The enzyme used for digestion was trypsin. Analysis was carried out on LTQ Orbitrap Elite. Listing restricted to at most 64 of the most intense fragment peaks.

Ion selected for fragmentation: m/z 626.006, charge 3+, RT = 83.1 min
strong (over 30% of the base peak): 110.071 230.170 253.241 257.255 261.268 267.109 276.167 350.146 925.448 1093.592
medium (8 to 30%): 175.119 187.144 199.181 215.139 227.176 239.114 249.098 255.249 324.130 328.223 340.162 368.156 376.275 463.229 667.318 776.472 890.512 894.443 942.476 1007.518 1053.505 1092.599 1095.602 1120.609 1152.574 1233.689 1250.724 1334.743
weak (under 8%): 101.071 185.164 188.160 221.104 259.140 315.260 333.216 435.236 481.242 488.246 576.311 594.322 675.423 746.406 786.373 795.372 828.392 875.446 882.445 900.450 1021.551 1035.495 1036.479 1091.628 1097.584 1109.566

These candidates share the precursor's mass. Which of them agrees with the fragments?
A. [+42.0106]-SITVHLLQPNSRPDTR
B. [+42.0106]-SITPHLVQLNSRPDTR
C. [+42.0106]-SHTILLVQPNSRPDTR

C, namely [+42.0106]-SHTILLVQPNSRPDTR. Matched b and y ions by option: 4 for A, 3 for B and 8 for C.

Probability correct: 99%
Fragment ions:
  101.071 Imm-Q
  110.071 Imm-H
  175.119 y1
  239.114 a2
  249.098 b2-H2O
  259.140 y2-NH3
  267.109 b2
  276.167 y2
  328.223 int. TIL
  340.162 a3
  350.146 b3-H2O
  368.156 b3
  463.229 b4-H2O
  481.242 b4
  488.246 y4
  576.311 b5-H2O
  594.322 b5
  667.318 int. PNSRPD
  828.392 y7-NH3
  925.448 y8-NH3
  942.476 y8
  1053.505 y9-NH3
  1152.574 y10-NH3